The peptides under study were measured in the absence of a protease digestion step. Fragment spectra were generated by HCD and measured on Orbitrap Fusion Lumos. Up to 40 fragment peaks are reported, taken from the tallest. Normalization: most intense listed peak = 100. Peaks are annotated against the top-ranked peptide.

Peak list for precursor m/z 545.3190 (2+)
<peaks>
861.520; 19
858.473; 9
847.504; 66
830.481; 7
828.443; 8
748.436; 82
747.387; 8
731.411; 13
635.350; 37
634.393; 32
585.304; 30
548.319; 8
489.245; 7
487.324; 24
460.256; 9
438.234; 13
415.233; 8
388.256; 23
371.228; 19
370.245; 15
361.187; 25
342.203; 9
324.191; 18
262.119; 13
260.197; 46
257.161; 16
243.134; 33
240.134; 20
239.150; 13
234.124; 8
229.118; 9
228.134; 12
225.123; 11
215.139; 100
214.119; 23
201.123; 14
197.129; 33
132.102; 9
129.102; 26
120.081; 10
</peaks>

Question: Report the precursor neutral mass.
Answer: 1088.623 Da = 2 × (m/z − 1.00728).

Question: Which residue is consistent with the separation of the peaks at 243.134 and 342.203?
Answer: The match is valine (V): gap 99.069, residue mass 99.068.

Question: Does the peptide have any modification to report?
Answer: No.

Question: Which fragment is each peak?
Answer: F immonium = 120.081; y1 = 132.102; int VN = 214.119; a2 = 215.139; b2-H2O = 225.123; int VQ = 228.134; int NF-CO = 234.124; b2 = 243.134; int QK = 257.161; y2 = 260.197; int NF = 262.119; b3-H2O = 324.191; b3 = 342.203; int VNF = 361.187; y3-H2O = 370.245; y3-NH3 = 371.228; y3 = 388.256; b4-H2O = 438.234; int VNFV = 460.256; y4 = 487.324; int NFVQ = 489.245; b5-H2O = 585.304; y5 = 634.393; y6-NH3 = 731.411; y6 = 748.436; y7-NH3 = 830.481; y7 = 847.504

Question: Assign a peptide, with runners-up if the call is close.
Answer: EIVNFVQKI
ID confidence: 0.99
Competing matches: none in contention

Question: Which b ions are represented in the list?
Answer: b2 and b3.

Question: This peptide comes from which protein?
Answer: Cysteine--tRNA ligase, cytoplasmic (CARS1, P49589), residues 247 to 255.